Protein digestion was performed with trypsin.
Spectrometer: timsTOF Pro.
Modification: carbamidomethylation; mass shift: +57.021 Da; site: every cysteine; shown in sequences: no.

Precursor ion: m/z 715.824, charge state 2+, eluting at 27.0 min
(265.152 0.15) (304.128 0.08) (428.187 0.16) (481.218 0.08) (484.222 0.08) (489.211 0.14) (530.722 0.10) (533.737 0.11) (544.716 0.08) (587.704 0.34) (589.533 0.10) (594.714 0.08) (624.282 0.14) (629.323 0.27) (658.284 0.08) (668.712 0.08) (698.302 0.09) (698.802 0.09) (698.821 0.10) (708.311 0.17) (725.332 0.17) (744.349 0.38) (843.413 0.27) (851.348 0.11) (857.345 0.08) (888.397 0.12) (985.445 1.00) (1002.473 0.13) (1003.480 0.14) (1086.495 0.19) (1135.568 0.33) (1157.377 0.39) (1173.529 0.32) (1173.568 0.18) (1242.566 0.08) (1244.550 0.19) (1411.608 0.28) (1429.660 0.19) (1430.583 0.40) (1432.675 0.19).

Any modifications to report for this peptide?
None to report.

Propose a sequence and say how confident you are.
WASTPYTSDSSTK
Reliability: very strong

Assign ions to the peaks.
y6-NH3²⁺ (304.128); y9-H2O²⁺ (484.222); y6 (624.282); y7-NH3 (708.311); y7 (725.332); y8 (888.397); y9 (985.445); y10 (1086.495); y11 (1173.529); y12 (1244.550)

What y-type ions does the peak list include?
y6, y7, y8, y9, y10, y11 and y12.

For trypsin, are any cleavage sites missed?
No missed cleavages.

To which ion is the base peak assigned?
mz=985.445; ion=y9; description=the last 9 residues (PYTSDSSTK), charge 1+

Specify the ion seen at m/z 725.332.
You are looking at y7 at m/z 725.332, which corresponds to the last 7 residues (TSDSSTK), charge 1+.